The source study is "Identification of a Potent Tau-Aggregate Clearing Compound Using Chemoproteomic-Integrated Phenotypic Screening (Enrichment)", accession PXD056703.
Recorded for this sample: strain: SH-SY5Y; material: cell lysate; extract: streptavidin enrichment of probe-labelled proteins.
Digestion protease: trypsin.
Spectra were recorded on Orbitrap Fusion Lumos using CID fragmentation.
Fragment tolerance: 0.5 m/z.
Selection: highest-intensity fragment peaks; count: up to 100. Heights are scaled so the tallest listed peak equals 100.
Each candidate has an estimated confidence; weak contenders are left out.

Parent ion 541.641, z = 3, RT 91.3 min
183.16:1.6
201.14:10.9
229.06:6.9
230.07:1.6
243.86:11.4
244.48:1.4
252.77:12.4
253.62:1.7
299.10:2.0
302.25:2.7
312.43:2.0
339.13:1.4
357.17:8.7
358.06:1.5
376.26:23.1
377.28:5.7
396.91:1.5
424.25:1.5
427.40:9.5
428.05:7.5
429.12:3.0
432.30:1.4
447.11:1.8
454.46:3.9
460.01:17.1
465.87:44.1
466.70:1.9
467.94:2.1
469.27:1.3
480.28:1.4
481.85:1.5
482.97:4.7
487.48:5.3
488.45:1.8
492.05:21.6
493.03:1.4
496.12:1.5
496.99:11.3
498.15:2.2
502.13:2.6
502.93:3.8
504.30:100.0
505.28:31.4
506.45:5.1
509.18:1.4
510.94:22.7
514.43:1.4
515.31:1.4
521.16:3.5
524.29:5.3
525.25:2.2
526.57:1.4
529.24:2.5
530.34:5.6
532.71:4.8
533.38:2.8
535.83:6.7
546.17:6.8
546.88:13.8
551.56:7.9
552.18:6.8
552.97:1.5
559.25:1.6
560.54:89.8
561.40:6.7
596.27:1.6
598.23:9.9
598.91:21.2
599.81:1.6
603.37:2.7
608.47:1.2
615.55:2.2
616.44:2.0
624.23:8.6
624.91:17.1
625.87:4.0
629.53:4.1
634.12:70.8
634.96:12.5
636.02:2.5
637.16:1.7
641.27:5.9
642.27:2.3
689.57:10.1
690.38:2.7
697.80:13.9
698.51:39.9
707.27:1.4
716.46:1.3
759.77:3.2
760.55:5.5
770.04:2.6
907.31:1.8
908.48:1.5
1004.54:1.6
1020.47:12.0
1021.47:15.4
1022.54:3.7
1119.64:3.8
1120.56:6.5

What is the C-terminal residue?
It is lysine (K).

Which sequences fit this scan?
DLQANVEHLVQK(tmt), 99%

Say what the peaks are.
201.14 is a2, 229.06 is b2, 252.77 is y2++, 357.17 is b3, 358.06 is b3 isotope, 376.26 is y1, 377.28 is y1 isotope, 427.40 is y5++, 428.05 is b4, 429.12 is b4 isotope, 454.46 is b8++, 465.87 is y10+++, 492.05 is y6++, 504.30 is y2, 505.28 is y2 isotope, 510.94 is b9++, 524.29 is b5-H2O, 560.54 is b10++, 598.23 is y8++, 603.37 is y3, 624.23 is b11++ or b6-NH3, 634.12 is y9++, 641.27 is b6, 642.27 is b6 isotope, 697.80 is y10++, 1020.47 is b9, 1119.64 is b10

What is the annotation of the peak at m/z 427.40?
Peak at m/z 427.40, assigned y5++: the last 5 residues (HLVQK), charge 2+.

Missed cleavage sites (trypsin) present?
It has none.